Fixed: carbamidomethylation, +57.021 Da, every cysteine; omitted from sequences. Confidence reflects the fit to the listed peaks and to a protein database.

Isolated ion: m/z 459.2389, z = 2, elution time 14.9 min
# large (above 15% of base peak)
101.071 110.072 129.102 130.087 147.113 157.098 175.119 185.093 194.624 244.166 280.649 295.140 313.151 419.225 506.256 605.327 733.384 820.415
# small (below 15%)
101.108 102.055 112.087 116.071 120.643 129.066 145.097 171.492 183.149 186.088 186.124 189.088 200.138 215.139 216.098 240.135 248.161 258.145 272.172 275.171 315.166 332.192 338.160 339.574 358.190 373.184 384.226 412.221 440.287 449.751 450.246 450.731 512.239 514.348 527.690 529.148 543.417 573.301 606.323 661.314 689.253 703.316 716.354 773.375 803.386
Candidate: PSQVSSGQK 0.99
PTMs: none | Elemental formula: C37H64N12O15 | Theoretical neutral mass: 916.4614 Da | Error: +2.0 ppm | Share of listed intensity explained: 60% | Bond coverage: 8 of 8 | Source protein: Ribosome biogenesis protein BMS1 homolog (BMS1, Q14692) | Residues: 620-628 | Measured neutral mass: 916.463 Da | Order taken from the database: none
Peak labels:
101.071 → immonium Q
101.108 → immonium K
129.102 → y1-H2O
130.087 → y1-NH3
147.113 → y1
157.098 → a2
185.093 → b2
186.088 → internal-GQ
216.098 → internal-SQ
258.145 → y2-NH3
275.171 → y2
295.140 → b3-H2O
313.151 → b3
315.166 → y3-NH3
332.192 → y3
358.190 → y7-H2O^2+
384.226 → a4
412.221 → b4
419.225 → y4
506.256 → y5
605.327 → y6
716.354 → y7-NH3
733.384 → y7
803.386 → y8-NH3
820.415 → y8

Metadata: Source organism: Homo sapiens. Experimental condition: material: cell line; strain: TOV112DR. The digesting enzyme was trypsin. Ion dissociation was performed by HCD.